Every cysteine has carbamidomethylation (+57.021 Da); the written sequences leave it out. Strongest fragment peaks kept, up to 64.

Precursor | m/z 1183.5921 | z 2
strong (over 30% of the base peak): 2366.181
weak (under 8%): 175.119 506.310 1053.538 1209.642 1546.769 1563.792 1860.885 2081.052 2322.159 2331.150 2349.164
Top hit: GVEFLQEPQERPYGTEAIFR 90%
Mods: none
Molecular formula: C107H160N28O33
Monoisotopic mass: 2365.1703 Da
Precursor mass error: -0.3 ppm
Explained intensity: 96%
Bond coverage: 6 of 19
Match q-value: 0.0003
Protein: Glyoxalase-like domain protein (SRIMR7_17080, A0ABY3Z1N5)
Protein positions: 105-124
Residues whose order the peaks leave open: G1-E3, F4-E7, P8-E10, P12-E16, A17-F19
Identified fragments: precursor at 2366.181, y13 at 1563.792, y13-NH3 at 1546.769, y17 at 2081.052, y9 at 1053.538, y1 at 175.119, y4 at 506.310, y10 at 1209.642, b16 at 1860.885

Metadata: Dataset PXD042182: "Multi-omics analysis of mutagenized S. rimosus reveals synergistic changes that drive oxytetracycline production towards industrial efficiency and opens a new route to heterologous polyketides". Source species: Streptomyces rimosus subsp. rimosus. The sample: material: cells. The sample was digested using trypsin. Acquisition was done on Q Exactive HF. Processing: isotope clusters collapsed and converted to charge 1; other peaks left as measured.